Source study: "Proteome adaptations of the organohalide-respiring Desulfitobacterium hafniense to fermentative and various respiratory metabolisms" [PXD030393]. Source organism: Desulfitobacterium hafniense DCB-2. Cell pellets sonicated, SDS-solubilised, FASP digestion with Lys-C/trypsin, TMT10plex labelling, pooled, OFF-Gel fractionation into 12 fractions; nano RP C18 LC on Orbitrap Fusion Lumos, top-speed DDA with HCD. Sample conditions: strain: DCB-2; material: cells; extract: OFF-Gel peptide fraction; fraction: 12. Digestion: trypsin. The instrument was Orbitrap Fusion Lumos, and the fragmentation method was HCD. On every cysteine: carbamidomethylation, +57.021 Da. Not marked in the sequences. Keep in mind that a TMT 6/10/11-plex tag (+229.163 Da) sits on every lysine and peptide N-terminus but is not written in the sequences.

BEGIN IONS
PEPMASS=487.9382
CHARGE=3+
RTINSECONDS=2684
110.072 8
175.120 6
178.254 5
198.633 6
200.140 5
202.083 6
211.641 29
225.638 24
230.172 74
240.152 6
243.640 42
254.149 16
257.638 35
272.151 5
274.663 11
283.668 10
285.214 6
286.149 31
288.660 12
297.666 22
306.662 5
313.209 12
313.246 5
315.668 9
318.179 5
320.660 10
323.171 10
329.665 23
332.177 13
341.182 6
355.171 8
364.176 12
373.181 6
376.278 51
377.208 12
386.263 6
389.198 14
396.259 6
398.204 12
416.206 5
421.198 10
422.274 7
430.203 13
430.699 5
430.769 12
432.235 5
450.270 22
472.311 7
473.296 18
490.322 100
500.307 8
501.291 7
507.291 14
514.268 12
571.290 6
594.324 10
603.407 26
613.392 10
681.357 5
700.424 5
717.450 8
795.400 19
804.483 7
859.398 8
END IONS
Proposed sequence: M(ox)HGSSNLNK
ID confidence: 99%
Modified residues: oxidation on M1
Calculated monoisotopic mass: 1460.7811 Da
Mass error: +7.9 ppm
Cleavages seen: 8 of 8
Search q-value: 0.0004
Protein match: Transcriptional regulator, LuxR family (Dhaf_3265, B8G1N1)
Protein positions: 1-9
Protein's organism: Desulfitobacterium hafniense
Order taken from the database: none
Peak labels: y1 +K 376.278; y2 +N 490.322; y3 +L 603.407; y4 +N 717.450; y5 +S 804.483; b1 +M(ox) 377.208; b2 +H 514.268; b2^2 257.638; b3 +G 571.290; b3^2 286.149; b4^2 +S 329.665; b5^2 +S 373.181; b6 +N 859.398; b6^2 430.203; y2-H2O 472.311; y2-NH3 473.296; y4-NH3 700.424; b2-CH4SO 450.270; b3-CH4SO 507.291; b4-CH4SO 594.324; b4-H2O^2 320.660; b5-CH4SO 681.357; b5-H2O^2 364.176; b6-CH4SO 795.400; b6-H2O^2 421.198; SN internal 202.083; imm. H 110.072; intact tag 230.172